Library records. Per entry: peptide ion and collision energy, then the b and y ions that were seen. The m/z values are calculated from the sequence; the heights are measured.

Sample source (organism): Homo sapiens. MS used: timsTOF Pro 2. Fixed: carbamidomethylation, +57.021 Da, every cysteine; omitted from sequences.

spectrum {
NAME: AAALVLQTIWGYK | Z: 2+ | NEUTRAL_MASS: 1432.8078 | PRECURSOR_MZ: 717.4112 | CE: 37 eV
mz | height | ion
214.119 | 204 | b3
310.176 | 252 | y2
327.203 | 353 | b4
367.198 | 166 | y3
426.271 | 153 | b5
539.355 | 376 | b6
553.277 | 581 | y4
666.361 | 365 | y5
667.414 | 225 | b7
767.409 | 353 | y6
768.461 | 145 | b8
895.467 | 730 | y7
1008.551 | 999 | y8
1067.625 | 109 | b10
1107.620 | 357 | y9
1220.704 | 141 | y10
1291.741 | 185 | y11
}

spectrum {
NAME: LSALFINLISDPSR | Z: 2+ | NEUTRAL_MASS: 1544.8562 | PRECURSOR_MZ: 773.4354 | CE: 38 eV
mz | height | ion
272.160 | 828 | b3
359.204 | 891 | y3
385.245 | 702 | b4
474.231 | 810 | y4
532.313 | 999 | b5
561.263 | 612 | y5
645.397 | 531 | b6
674.347 | 891 | y6
759.440 | 891 | b7
787.431 | 810 | y7
901.474 | 675 | y8
985.608 | 504 | b9
1014.558 | 927 | y9
1072.640 | 396 | b10
1161.626 | 504 | y10
1345.747 | 369 | y12
}

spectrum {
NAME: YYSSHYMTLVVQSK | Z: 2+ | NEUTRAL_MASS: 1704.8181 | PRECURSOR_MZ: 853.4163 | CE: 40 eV
mz | height | ion
234.145 | 999 | y2
362.203 | 830 | y3
414.166 | 630 | b3
461.272 | 699 | y4
501.198 | 738 | b4
560.340 | 884 | y5
638.257 | 546 | b5
673.424 | 361 | y6
774.472 | 807 | y7
801.320 | 522 | b6
905.512 | 415 | y8
932.361 | 845 | b7
1033.408 | 707 | b8
1068.576 | 138 | y9
1146.492 | 645 | b9
1205.635 | 692 | y10
1245.561 | 300 | b10
1292.667 | 92 | y11
1344.629 | 200 | b11
1379.699 | 146 | y12
}

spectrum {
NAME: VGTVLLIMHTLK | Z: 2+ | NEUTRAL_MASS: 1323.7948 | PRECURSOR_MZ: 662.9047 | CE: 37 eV
mz | height | ion
470.297 | 243 | b5
498.303 | 351 | y4
583.381 | 211 | b6
629.344 | 513 | y5
742.428 | 221 | y6
855.512 | 999 | y7
964.565 | 189 | b9
968.596 | 270 | y8
1067.665 | 179 | y9
1225.734 | 248 | y11
}

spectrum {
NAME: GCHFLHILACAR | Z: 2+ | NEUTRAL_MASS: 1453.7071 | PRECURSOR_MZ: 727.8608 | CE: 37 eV
mz | height | ion
355.118 | 668 | b3
477.224 | 756 | y4
502.187 | 736 | b4
590.308 | 803 | y5
615.271 | 655 | b5
703.392 | 999 | y6
752.330 | 716 | b6
840.451 | 364 | y7
865.414 | 506 | b7
953.535 | 594 | y8
978.498 | 587 | b8
1049.535 | 419 | b9
1100.603 | 500 | y9
1237.662 | 635 | y10
}

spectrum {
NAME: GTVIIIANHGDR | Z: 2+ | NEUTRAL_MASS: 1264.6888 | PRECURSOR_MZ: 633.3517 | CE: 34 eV
mz | height | ion
258.145 | 238 | b3
371.229 | 546 | b4
484.226 | 285 | y4
484.313 | 206 | b5
598.269 | 346 | y5
668.434 | 209 | b7
669.306 | 999 | y6
782.390 | 410 | y7
895.474 | 851 | y8
919.536 | 253 | b9
1008.559 | 195 | y9
1091.584 | 192 | b11
1107.627 | 113 | y10
}

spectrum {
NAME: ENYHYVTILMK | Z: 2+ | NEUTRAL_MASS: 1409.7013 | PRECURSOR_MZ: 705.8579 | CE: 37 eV
mz | height | ion
278.153 | 999 | y2
391.237 | 645 | y3
504.321 | 610 | y4
544.215 | 448 | b4
605.369 | 443 | y5
704.438 | 384 | y6
707.278 | 364 | b5
806.347 | 162 | b6
867.501 | 413 | y7
907.394 | 418 | b7
1004.560 | 354 | y8
1020.479 | 290 | b8
1133.563 | 369 | b9
1167.623 | 502 | y9
}